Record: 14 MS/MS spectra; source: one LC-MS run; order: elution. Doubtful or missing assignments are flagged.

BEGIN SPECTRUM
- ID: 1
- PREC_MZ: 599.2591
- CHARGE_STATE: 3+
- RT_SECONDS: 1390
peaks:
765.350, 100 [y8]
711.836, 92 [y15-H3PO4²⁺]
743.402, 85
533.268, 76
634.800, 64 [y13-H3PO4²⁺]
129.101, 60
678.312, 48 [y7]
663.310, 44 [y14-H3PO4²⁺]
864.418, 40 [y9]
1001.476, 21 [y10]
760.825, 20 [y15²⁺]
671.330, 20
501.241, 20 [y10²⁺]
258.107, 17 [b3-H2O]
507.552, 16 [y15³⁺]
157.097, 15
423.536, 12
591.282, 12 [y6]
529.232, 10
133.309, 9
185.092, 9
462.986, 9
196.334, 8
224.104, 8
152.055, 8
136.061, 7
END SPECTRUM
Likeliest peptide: SSTPGS[Phospho]PTHVSSGSNASR
Confidence: good, 90%
Runners-up: nothing close

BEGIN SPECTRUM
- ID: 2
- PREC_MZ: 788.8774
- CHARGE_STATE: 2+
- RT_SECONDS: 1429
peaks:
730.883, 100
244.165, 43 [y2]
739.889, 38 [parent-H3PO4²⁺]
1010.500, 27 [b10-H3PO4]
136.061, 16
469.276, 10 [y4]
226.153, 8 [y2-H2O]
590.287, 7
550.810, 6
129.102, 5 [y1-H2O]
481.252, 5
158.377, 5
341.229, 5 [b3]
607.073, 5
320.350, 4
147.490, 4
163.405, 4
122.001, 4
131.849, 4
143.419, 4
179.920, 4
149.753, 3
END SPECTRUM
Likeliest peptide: RALPNNTSSS[Phospho]PQPK
Confidence: speculative, 35%
Runners-up: RALPNNTS[Phospho]SSPQPK, speculative, 10%; RALPNNTSS[Phospho]SPQPK, speculative, 10%; RALPNNT[Phospho]SSSPQPK, speculative, 5%; none of these, tentative, 40%
Too few site-determining ions to place the modification firmly.

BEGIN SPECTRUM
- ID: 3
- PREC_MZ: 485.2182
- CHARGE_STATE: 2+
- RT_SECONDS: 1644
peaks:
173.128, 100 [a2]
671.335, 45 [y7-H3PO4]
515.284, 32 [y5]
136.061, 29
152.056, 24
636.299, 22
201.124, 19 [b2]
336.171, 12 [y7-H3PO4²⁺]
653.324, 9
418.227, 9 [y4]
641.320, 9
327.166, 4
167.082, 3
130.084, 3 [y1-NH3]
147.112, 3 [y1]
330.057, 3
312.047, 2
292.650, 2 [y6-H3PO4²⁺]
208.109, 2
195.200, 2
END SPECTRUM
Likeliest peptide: SLSS[Phospho]PPSSK
Confidence: good, 85%
Runners-up: SLS[Phospho]SPPSSK, speculative, 10%
Too few site-determining ions to place the modification firmly.

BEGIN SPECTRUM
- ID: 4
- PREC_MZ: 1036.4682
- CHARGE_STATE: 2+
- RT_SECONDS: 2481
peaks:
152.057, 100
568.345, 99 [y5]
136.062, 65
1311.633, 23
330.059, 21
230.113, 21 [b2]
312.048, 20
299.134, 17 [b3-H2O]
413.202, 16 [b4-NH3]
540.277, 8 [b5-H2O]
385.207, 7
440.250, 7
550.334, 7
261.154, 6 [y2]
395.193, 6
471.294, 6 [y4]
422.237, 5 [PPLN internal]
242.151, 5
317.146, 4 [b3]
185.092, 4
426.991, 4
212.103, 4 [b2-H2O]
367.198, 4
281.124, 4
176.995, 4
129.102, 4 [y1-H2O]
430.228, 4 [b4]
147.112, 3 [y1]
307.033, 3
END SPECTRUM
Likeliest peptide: QTSIQSPSSYGNSS[Phospho]PPLNK
Confidence: tentative, 55%
Runners-up: QTSIQS[Phospho]PSSYGNSSPPLNK, speculative, 15%; QTSIQSPSSYGNS[Phospho]SPPLNK, speculative, 10%; QTSIQSPSS[Phospho]YGNSSPPLNK, speculative, 5%; none of these, speculative, 15%
Too few site-determining ions to place the modification firmly.

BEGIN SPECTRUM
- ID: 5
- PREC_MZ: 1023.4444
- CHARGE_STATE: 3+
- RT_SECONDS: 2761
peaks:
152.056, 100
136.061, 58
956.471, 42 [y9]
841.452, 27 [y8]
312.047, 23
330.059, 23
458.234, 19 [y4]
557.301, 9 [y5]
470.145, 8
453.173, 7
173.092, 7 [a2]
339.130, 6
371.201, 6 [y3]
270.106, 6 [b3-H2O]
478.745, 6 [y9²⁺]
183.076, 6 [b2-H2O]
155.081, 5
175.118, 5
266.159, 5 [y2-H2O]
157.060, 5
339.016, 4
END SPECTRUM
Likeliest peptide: EASSGGGGS[Phospho]SSNFHINVEESVDGQVVSSHK
Confidence: speculative, 10%
Runners-up: EASSGGGGSS[Phospho]SNFHINVEESVDGQVVSSHK, speculative, 10%; EASSGGGGSSS[Phospho]NFHINVEESVDGQVVSSHK, speculative, 10%; EAS[Phospho]SGGGGSSSNFHINVEESVDGQVVSSHK, speculative, 10%; none of these, tentative, 60%
Too few site-determining ions to place the modification firmly.

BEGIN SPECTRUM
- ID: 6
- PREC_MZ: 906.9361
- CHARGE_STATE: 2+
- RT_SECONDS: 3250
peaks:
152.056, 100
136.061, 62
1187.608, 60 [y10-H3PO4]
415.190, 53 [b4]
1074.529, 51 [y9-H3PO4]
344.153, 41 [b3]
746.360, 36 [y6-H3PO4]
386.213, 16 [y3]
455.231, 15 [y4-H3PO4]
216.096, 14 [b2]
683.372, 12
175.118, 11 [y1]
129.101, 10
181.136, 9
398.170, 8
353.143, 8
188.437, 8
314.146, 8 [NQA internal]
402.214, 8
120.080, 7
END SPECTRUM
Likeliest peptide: TNQAILSQLYQS[Phospho]PNR
Confidence: firm, 99%
Runners-up: nothing close

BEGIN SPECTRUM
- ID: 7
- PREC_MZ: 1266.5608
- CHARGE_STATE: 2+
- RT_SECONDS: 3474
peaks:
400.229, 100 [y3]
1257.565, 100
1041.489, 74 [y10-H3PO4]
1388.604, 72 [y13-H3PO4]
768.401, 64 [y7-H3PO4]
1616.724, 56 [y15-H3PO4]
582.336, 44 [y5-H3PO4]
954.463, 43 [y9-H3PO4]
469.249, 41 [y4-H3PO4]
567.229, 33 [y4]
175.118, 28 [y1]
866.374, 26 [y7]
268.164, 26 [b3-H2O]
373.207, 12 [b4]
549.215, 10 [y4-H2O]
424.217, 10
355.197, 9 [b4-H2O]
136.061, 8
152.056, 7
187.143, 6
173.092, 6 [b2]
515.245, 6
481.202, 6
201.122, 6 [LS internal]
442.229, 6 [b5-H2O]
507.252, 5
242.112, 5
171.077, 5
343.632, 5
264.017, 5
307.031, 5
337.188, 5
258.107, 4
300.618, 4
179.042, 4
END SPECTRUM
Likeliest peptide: ATLSSTSGLDLMSESGEGEIS[Phospho]PQR
Confidence: good, 90%
Runners-up: nothing close

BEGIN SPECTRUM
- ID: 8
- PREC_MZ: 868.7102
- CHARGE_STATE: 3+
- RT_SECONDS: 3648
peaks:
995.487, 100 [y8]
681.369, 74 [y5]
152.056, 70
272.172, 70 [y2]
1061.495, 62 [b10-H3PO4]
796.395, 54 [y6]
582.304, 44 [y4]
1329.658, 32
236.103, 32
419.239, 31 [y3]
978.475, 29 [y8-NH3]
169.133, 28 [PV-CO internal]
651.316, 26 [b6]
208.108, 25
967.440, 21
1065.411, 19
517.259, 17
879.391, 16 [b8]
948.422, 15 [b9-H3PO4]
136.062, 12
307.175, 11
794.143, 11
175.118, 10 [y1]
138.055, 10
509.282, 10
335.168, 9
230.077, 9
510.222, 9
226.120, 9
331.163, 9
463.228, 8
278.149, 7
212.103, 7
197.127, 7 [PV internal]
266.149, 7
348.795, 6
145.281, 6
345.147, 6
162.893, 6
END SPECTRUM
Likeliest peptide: LDDGHLNNS[Phospho]LSS[Phospho]PVQADVYFPR
Confidence: tentative, 60%
Runners-up: LDDGHLNNSLS[Phospho]S[Phospho]PVQADVYFPR, speculative, 25%; LDDGHLNNS[Phospho]LS[Phospho]SPVQADVYFPR, speculative, 10%
Too few site-determining ions to place the modification firmly.

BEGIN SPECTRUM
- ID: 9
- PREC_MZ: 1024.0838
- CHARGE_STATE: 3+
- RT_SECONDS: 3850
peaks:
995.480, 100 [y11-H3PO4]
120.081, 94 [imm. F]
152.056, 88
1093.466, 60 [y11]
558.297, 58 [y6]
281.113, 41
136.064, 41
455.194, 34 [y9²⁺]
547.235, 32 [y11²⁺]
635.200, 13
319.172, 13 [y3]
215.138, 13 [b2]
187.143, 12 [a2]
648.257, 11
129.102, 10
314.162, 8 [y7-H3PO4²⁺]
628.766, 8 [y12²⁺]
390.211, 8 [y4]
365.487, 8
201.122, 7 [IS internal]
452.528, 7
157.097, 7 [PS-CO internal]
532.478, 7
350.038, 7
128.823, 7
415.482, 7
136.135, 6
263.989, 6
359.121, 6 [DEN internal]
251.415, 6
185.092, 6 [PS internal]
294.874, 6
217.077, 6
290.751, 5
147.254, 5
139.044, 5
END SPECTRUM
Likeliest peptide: TISIDENMEPS[Phospho]PTGDFYPSPSS[Phospho]PAAGSR
Confidence: tentative, 45%
Runners-up: TIS[Phospho]IDENMEPSPTGDFYPSPSS[Phospho]PAAGSR, speculative, 15%; TISIDENMEPS[Phospho]PTGDFYPSPS[Phospho]SPAAGSR, speculative, 10%; TISIDENMEPSPT[Phospho]GDFYPSPSS[Phospho]PAAGSR, speculative, 5%; none of these, speculative, 25%
Too few site-determining ions to place the modification firmly.

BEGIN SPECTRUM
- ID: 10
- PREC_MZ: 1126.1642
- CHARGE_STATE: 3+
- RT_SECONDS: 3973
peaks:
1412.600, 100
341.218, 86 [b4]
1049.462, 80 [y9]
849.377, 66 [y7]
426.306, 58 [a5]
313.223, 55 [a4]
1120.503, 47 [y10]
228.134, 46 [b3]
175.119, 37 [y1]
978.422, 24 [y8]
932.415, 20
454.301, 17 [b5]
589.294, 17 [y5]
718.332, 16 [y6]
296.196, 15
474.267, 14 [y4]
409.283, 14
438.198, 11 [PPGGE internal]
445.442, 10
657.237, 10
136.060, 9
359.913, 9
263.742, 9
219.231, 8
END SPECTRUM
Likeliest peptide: LGGLLPPGGEGGPEATVVS[Phospho]DEDEAAEMEDEAVR
Confidence: fair, 75%
Runners-up: LGGLLPPGGEGGPEAT[Phospho]VVSDEDEAAEMEDEAVR, speculative, 15%
Too few site-determining ions to place the modification firmly.

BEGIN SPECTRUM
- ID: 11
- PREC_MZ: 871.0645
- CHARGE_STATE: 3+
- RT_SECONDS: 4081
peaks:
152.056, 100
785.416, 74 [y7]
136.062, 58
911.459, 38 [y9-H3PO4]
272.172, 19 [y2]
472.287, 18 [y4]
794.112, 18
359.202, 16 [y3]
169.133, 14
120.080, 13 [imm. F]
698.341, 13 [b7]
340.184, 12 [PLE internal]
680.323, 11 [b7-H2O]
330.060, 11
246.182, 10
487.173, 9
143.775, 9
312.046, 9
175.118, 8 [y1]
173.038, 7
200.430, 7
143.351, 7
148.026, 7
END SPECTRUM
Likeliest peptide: EGDPVSLSTPLETEFGS[Phospho]PSELSPR
Confidence: good, 90%
Runners-up: nothing close

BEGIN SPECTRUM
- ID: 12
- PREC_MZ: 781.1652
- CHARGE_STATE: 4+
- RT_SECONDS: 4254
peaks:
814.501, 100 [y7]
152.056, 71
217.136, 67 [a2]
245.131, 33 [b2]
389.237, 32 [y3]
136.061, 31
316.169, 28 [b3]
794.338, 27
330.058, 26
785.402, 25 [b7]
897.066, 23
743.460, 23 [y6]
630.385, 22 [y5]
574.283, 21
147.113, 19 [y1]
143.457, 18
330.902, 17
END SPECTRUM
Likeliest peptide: MLAPVC[Carbamidomethyl]LVENNNEQLLVNQQAIQILEK
Confidence: good, 90%
Runners-up: nothing close

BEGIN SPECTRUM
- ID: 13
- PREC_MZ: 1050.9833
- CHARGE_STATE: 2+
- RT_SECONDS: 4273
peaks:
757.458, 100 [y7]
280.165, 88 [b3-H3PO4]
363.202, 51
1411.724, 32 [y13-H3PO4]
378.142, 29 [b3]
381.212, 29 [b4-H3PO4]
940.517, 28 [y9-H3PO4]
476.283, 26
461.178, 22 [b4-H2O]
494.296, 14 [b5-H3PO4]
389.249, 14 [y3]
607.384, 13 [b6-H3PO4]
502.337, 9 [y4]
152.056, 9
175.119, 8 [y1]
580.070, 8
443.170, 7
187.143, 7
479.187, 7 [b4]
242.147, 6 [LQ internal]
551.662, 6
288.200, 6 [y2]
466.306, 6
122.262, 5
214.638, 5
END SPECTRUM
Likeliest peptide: S[Phospho]PLTILQDDNS[Phospho]PGTLTLR
Confidence: firm, 99%
Runners-up: nothing close

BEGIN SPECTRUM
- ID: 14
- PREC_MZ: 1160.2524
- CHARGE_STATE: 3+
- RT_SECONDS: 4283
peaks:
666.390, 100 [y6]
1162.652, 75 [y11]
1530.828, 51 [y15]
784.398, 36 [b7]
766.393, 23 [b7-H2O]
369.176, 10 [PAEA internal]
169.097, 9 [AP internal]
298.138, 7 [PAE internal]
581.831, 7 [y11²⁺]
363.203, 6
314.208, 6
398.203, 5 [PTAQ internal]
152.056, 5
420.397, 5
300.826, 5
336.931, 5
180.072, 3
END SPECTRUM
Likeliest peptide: HAPTYTIPLS[Phospho]PVLS[Phospho]PTLPAEAPTAQVPPSLPR
Confidence: tentative, 50%
Runners-up: HAPTYTIPLS[Phospho]PVLSPT[Phospho]LPAEAPTAQVPPSLPR, speculative, 5%; none of these, tentative, 45%
Too few site-determining ions to place the modification firmly.

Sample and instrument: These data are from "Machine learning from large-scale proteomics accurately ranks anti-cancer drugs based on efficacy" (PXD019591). Origin (species): Homo sapiens. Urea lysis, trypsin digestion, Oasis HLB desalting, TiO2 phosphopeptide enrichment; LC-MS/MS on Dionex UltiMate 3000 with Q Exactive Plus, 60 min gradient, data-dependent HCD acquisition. Sample conditions: material: cancer cell line. The peptides come from proteins digested with trypsin. Instrument used: Q Exactive Plus.